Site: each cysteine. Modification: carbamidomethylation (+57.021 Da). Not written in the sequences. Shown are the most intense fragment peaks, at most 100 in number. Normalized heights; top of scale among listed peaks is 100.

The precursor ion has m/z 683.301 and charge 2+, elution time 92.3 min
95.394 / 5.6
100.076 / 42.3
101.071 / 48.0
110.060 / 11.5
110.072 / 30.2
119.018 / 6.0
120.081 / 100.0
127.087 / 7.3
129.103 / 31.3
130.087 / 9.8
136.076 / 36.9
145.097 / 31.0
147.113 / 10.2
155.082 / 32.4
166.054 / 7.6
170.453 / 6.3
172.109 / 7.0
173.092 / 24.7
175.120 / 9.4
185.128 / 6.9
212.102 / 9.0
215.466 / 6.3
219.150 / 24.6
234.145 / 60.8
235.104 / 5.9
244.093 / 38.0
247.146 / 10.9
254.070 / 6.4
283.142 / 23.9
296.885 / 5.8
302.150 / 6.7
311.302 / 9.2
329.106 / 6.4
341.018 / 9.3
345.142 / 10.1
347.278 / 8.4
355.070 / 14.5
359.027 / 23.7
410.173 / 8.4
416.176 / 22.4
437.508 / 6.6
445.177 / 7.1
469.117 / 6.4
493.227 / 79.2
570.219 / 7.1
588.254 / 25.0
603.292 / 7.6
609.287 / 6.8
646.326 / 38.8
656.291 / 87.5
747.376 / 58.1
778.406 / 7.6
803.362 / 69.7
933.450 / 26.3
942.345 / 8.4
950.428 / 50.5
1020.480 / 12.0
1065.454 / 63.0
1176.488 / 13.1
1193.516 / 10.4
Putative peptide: ATQDFFYGSDSK
Confidence in the match: 0.99
Mods: none | Matched intensity: 65% | Backbone bonds with an ion: 8 of 11 | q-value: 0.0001 | Source protein: Flagellar hook-associated protein 2 (fliD, P96786) | Position in protein: 578-589 | Residues the ladder does not order: A1-T2, G8-D10
Labelled peaks: 120.081 is Imm-F, 656.291 is y6, 493.227 is y5, 803.362 is y7, 1065.454 is y9, 234.145 is y2, 950.428 is y8, 101.071 is Imm-Q, 244.093 is QD internal, 136.076 is Imm-Y, 155.082 is b2-H2O, 129.103 is y1-H2O, 145.097 is a2, 588.254 is y10-H2O^2, 173.092 is b2, 283.142 is b3-H2O, 416.176 is b4, 1176.488 is y10-NH3, 1193.516 is y10, 147.113 is y1, 345.142 is TQD internal, 130.087 is y1-NH3, 410.173 is DFF internal

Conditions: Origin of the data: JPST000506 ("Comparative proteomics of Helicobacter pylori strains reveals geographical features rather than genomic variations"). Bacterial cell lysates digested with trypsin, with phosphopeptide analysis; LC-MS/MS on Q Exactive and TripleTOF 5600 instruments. Sample details: organism: Helicobacter pylori. The protease used was trypsin.